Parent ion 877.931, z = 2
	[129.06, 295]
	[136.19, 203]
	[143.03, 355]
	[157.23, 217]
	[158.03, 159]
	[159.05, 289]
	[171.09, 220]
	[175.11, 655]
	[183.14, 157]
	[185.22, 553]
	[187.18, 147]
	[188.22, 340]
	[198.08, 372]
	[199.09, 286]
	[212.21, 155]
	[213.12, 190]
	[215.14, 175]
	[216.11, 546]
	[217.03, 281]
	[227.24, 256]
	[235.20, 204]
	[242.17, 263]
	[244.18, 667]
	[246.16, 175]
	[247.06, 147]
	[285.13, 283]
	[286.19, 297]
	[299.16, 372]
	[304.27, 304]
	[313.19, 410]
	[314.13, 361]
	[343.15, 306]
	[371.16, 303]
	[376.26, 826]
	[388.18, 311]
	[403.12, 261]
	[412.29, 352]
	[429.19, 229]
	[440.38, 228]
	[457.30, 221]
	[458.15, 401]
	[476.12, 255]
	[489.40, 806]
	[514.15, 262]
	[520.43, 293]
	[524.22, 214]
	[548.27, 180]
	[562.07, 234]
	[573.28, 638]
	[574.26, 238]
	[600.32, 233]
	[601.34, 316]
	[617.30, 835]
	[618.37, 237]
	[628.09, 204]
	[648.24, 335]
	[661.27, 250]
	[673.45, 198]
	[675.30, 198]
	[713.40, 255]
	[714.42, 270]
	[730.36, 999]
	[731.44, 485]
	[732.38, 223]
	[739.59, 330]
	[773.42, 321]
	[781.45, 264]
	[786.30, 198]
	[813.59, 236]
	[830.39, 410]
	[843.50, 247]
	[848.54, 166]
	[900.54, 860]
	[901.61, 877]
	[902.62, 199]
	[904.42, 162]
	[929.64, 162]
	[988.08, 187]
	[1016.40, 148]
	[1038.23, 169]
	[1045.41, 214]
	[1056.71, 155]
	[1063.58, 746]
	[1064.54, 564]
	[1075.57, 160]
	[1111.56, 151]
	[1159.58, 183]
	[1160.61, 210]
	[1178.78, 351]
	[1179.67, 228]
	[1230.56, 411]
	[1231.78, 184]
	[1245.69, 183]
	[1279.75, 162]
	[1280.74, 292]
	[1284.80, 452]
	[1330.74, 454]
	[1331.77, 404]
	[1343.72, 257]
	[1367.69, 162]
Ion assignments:
* 175.11 = y1
* 304.27 = y2
* 476.12 = y4
* 573.28 = y5
* 830.39 = y7
* 901.61 = y8
* 1159.58 = y10
* 1230.56 = y11
* 1343.72 = y12
* 185.22 = b2
* 242.17 = b3
* 313.19 = b4
* 412.29 = b5
* 1279.75 = b13
* 286.19 = y2-H2O
* 157.23 = a2
* 285.13 = a4
* 574.26 = y5 M+1
* 902.62 = y8 M+1
Best match: IAGAVLAEEAQEPGDER (confident)
Monoisotopic mass: 1753.8483 Da; Backbone bonds with an ion: 12 of 16; Source protein: 3-oxoadipate enol-lactone hydrolase/4-carboxymuconolactone decarboxylase (MSMEI_2542, I7FBV6); Organism: Mycolicibacterium smegmatis; Order not shown by the fragments: I1-A2, Q11-E12, G14-D15

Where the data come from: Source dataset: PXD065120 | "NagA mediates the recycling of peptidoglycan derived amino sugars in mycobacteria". Organism: Mycolicibacterium smegmatis. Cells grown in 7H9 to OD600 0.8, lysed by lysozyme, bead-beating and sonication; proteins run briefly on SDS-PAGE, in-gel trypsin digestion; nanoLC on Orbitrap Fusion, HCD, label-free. The proteins had been digested by trypsin. Instrument of acquisition: Orbitrap Fusion. Low-resolution MS/MS; allow 0.5 m/z on fragment masses.